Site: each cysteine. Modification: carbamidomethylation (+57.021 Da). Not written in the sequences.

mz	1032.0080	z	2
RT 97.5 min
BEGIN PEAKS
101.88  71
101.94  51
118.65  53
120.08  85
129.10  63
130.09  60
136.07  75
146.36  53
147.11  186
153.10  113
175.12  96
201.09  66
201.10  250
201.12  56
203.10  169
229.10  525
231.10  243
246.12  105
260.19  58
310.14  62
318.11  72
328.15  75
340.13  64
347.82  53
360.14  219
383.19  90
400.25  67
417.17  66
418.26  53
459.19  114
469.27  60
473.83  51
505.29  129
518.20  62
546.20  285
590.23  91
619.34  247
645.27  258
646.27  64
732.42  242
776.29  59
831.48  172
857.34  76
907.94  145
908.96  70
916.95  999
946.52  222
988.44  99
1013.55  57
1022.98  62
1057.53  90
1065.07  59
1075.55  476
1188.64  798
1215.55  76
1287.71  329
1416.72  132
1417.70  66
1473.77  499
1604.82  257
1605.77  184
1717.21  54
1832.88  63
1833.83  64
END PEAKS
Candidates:
1. TEPMMGEVLEDVLNSGTIK, probability 0.99
Modifications: none
Calculated mass: 2061.9962 Da
Mass error: +2.5 ppm
Explained intensity: 79%
Backbone bonds with an ion: 15 of 18
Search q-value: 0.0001
Neutral mass: 2062.001 Da
Matched peaks: 129.10 y1-H2O; 130.09 y1-NH3; 147.11 y1; 201.10 internal PM-CO; 203.10 a2; 229.10 internal PM; 231.10 b2; 260.19 y2; 310.14 b3-H2O; 318.11 internal MGE; 328.15 b3; 360.14 internal PMM; 400.25 y4-H2O; 418.26 y4; 459.19 b4; 505.29 y5; 546.20 internal PMMGE; 590.23 b5; 619.34 y6; 645.27 internal PMMGEV; 732.42 y7; 776.29 b7; 831.48 y8; 857.34 b8-H2O; 907.94 y17-H2O²⁺; 916.95 y17²⁺; 946.52 y9; 988.44 b9; 1022.98 precursor-H2O²⁺; 1057.53 y10-H2O; 1075.55 y10; 1188.64 y11; 1287.71 y12; 1473.77 y14; 1604.82 y15; 1832.88 y17

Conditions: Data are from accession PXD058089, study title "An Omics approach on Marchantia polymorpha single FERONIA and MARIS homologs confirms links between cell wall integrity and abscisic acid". The biological material was derived from Marchantia polymorpha. Conditions of this sample: run type: fraction series; material: thallus with rhizoids; pooled conditions: Tak-1, Tak-2, Mpfer-1, Mpmri-1; extract: strong cation exchange fractionation; fraction: SCX fraction 6. Digestion was done with trypsin. Note that the data were acquired on Q Exactive Plus with HCD fragmentation.